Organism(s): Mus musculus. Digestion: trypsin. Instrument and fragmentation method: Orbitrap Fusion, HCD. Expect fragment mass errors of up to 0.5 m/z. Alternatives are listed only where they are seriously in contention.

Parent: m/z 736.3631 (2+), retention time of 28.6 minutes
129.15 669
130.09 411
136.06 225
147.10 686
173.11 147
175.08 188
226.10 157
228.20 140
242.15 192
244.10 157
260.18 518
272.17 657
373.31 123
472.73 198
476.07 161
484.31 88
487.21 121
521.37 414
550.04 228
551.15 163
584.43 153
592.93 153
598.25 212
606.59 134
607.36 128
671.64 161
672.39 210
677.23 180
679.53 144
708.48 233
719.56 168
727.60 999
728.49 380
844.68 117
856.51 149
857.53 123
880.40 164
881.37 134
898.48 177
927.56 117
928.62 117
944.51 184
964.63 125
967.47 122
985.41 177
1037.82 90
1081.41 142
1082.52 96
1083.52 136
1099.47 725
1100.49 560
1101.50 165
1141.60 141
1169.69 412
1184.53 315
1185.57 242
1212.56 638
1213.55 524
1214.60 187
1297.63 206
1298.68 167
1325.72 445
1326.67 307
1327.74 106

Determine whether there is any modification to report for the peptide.
The answer is no.

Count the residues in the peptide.
12 amino acid residues.

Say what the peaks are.
y1-H2O at 129.15, imm. Y at 136.06, y1 at 147.10, b2-H2O at 226.10, y2-H2O at 242.15, b2 at 244.10, y2 at 260.18, y3 at 373.31, y8++ at 476.07, y4 at 487.21, precursor-H2O++ at 727.60, b7-H2O at 880.40, b7 at 898.48, b8-H2O at 967.47, b8 at 985.41, b9-H2O at 1081.41, b9-H2O iso1 at 1082.52, b9 at 1099.47, b9 iso1 at 1100.49, b10 at 1212.56, b10 iso1 at 1213.55, a11 at 1297.63, b11 at 1325.72, b11 iso1 at 1326.67

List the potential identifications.
ENYDRGYSNLLK [0.99]